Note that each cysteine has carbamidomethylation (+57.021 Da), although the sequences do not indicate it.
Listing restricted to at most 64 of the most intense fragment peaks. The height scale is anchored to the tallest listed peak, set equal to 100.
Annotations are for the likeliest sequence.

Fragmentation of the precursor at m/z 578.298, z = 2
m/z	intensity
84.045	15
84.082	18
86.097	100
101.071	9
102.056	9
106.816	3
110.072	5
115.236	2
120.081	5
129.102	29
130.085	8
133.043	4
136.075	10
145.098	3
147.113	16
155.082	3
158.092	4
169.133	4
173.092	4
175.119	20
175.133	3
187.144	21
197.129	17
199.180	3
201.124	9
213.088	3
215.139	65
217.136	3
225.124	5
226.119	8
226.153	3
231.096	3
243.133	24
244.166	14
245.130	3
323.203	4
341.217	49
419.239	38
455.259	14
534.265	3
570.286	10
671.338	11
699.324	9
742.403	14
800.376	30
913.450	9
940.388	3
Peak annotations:
84.045 immonium E-H2O
84.082 immonium K-NH3
86.097 immonium L/I
102.056 a1
129.102 y1-H2O
130.085 y1-NH3
147.113 y1
213.088 int(TE-H2O)
215.139 a2
225.124 b2-H2O
226.153 y2-H2O
231.096 int(TE)
243.133 b2
244.166 y2
341.217 y3
455.259 y4
570.286 y5
699.324 y6
800.376 y7
913.450 y8
Assignment: ELLTEDNPPK
Reliability: 0.99
Calculated mass: 1154.5819 Da
Matched intensity: 67%
Bonds covered: 8 of 9
Species: Glycine max
Order not shown by the fragments: E1-L2

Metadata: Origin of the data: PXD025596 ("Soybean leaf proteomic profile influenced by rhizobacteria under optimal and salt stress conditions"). The sample comes from Glycine max. The sample: material: leaf; setting: growth chamber, vermiculite; time: 28 days after planting. Peptides were produced with trypsin as the protease. Data acquired on Q Exactive HF.